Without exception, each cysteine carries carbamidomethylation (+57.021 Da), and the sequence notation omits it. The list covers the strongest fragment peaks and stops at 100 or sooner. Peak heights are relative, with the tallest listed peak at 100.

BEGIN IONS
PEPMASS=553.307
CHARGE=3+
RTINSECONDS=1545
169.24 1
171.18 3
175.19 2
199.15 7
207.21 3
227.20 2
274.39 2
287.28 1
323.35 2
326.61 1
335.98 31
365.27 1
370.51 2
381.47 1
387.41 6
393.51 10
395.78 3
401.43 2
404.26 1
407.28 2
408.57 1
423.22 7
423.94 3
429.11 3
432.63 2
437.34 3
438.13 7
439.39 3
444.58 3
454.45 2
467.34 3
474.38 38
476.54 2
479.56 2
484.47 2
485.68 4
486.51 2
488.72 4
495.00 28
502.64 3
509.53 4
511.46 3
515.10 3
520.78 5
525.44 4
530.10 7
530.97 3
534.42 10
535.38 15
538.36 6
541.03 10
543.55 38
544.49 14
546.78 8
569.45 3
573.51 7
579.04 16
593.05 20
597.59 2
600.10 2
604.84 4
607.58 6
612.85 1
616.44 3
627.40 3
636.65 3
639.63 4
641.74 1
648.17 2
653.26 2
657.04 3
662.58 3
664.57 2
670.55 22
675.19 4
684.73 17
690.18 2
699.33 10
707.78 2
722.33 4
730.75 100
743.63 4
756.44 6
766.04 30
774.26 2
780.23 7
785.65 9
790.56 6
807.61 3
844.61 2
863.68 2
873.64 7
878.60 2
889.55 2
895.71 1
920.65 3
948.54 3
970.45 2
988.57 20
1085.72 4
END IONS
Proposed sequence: VVFNHLYDPVSLVR
How sure: very high, 99%
Elemental formula: C78H120N20O20 | Monoisotopic mass: 1656.8988 Da | Intensity explained: 52% | Cleavages seen: 9 of 13 | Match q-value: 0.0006 | Neutral mass: 1656.899 Da | Stretches of unproven order: N4-L6, L12-R14
Peak assignments: 335.98 y6++, 387.41 y3, 393.51 y7++, 437.34 b7++, 474.38 y4, 495.00 b8++, 534.42 b9-H2O++, 543.55 b9++, 573.51 y5, 593.05 b10++, 657.04 y11++, 670.55 y6, 730.75 y12++, 780.23 y13++, 785.65 y7, 873.64 b7, 948.54 y8, 988.57 b8, 1085.72 b9

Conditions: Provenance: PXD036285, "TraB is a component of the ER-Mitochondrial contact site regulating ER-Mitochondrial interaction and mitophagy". Species of origin: Arabidopsis thaliana. Conditions of this sample: material: cell suspension culture; strain: PSB-D. Proteins were digested with trypsin. Tandem mass spectra were obtained on LTQ Orbitrap Velos. Fragment m/z values are accurate only to about 0.5.